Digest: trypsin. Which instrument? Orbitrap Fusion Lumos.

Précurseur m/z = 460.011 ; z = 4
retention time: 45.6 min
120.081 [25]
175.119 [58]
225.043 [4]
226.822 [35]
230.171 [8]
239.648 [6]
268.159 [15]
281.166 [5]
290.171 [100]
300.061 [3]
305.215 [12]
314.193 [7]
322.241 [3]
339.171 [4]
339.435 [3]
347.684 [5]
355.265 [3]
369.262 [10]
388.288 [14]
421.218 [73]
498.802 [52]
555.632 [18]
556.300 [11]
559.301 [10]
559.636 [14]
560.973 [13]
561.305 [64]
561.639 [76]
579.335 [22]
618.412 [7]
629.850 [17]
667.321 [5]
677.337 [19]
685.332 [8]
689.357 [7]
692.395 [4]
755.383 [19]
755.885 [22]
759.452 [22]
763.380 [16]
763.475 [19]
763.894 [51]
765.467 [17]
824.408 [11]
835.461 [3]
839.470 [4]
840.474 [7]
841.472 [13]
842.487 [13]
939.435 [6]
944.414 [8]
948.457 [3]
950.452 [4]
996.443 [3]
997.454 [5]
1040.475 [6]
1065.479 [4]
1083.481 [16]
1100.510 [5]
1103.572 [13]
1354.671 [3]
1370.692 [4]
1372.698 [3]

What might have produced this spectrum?
1. [TMTpro]-K[TMTpro]SGDFDTFRR (confident)

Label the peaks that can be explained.
y1 175.119; y3²⁺ 239.648; y4 579.335; y4²⁺ 290.171; y5²⁺ 347.684; y6²⁺ 421.218; y9 1100.510; b1²⁺ 369.262; b4²⁺ 498.802; b6²⁺ 629.850; y2-NH3 314.193; y4-H2O²⁺ 281.166; y5-NH3 677.337; y5-NH3²⁺ 339.171; y6-NH3 824.408; y7-NH3 939.435; y8-NH3 996.443; y9-NH3 1083.481; imm F 120.081; tag ion 305.215

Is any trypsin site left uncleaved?
2 found, after K1 and R9.

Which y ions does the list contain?
y1, y3, y4, y5, y6 and y9.

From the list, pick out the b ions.
b1, b4 and b6.